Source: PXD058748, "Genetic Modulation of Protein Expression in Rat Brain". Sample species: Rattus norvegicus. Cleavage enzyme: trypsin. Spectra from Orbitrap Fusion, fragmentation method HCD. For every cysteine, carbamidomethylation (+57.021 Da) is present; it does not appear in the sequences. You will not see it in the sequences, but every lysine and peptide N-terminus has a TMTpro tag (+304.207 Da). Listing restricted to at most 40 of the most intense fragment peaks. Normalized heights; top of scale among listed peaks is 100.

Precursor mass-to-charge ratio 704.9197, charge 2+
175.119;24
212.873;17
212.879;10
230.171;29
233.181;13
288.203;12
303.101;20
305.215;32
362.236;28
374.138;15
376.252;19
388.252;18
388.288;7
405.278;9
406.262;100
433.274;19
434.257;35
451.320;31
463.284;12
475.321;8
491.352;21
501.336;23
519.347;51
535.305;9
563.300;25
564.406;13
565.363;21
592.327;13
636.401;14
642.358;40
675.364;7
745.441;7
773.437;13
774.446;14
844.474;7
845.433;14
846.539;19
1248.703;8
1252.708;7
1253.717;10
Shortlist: {"EEPLAGGK": "99%"}
Mods: only the fixed ones
Chemical formula: C50[13C]14H107N11[15N]4O19
Error: +2.1 ppm
Bond coverage: 5 of 7
Protein match: Probable gluconokinase (Idnk, Q32PY9)
Species: Rattus norvegicus
Observed mass: 1407.825 Da
Order not fixed by the main ion series: P3-L4
Assignments: 451.320 [y1]; 565.363 [y3]; 636.401 [y4]; 846.539 [y6]; 434.257 [b1]; 563.300 [b2]; 773.437 [b4]; 844.474 [b5]; 406.262 [a1]; 535.305 [a2]; 745.441 [a4]; 305.215 [intact tag]